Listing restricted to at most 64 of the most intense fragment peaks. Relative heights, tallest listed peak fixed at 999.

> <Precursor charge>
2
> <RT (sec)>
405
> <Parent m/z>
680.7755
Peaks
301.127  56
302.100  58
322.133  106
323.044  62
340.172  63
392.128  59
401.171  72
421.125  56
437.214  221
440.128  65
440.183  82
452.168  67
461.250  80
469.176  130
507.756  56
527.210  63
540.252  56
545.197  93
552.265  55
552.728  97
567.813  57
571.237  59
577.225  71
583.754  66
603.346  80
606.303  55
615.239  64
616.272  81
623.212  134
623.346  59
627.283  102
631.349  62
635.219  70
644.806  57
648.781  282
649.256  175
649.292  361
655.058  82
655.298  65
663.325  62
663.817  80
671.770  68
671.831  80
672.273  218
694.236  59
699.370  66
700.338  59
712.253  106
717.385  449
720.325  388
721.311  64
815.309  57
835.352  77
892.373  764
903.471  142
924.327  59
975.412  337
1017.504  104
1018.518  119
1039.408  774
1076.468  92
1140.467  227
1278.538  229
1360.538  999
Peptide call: (cam)-YTM(ox)GDAPDFDR
Match confidence: medium
Ions assigned: 322.133 is b2; 437.214 is y3; 469.176 is b3; 577.225 is b5-CH4SO; 623.212 is b5-H2O; 649.292 is y5; 671.770 is precursor-H2O(2+); 672.273 is precursor-NH3(2+); 694.236 is b6-H2O; 712.253 is b6; 720.325 is y6; 835.352 is y7; 892.373 is y8; 924.327 is b8; 975.412 is y9-CH4SO; 1039.408 is y9; 1140.467 is y10; 1360.538 is precursor

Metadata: Species of origin: Mus musculus. Conditions of this sample: method: nanoLC-MS/MS, timsTOF Pro. The proteins were cleaved with trypsin.